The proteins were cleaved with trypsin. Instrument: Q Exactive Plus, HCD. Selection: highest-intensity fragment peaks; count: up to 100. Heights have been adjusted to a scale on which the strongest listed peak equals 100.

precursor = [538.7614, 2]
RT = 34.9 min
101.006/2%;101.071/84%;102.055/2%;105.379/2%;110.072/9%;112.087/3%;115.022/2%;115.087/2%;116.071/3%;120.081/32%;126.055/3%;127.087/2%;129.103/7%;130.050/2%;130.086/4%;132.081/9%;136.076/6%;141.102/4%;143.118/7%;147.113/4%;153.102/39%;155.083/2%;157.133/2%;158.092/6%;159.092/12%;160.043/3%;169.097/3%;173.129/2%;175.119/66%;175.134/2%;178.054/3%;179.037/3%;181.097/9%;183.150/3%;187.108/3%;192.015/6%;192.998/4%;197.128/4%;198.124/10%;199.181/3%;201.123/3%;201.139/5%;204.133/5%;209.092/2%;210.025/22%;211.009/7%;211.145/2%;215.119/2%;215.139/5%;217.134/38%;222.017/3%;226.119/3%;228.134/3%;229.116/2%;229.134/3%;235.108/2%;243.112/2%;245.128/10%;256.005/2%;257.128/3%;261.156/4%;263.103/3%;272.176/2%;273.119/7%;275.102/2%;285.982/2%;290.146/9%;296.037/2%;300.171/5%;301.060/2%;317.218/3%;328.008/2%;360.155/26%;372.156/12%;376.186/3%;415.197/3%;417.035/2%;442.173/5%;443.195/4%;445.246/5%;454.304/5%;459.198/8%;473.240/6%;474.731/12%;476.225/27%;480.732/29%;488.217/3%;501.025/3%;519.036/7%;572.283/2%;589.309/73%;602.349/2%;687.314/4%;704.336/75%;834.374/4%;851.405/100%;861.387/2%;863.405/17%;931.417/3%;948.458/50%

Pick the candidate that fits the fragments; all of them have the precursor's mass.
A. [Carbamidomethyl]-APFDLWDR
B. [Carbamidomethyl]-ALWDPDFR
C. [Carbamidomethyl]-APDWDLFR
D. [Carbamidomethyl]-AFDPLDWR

Chosen: A ([Carbamidomethyl]-APFDLWDR). For the b and y ions, the match counts are 10 for A, 3 for B, 5 for C and 6 for D.

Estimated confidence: 90%
Peak annotations:
y1 +R	175.12
y2 +D	290.15
y3 +W	476.23
y4 +L	589.31
y5 +D	704.34
y6 +F	851.41
y7 +P	948.46
y7++	474.73
b2 +[Carbamidomethyl]-AP	226.12
b4 +FD	488.22
y1-NH3	158.09
y2-NH3	273.12
y3-NH3	459.20
y4-NH3	572.28
y5-NH3	687.31
y6-NH3	834.37
a1	101.07
a2	198.12
int DL-CO	201.12
int PF-CO	217.13
int DL	229.12
int FD-CO	235.11
int PF	245.13
int FD	263.10
int LW-CO	272.18
int LW	300.17
int PFD	360.16
int FDL	376.19
int DLW	415.20
int PFDL	473.24
Imm-R-NH3	112.09
Imm-F	120.08
Imm-W	159.09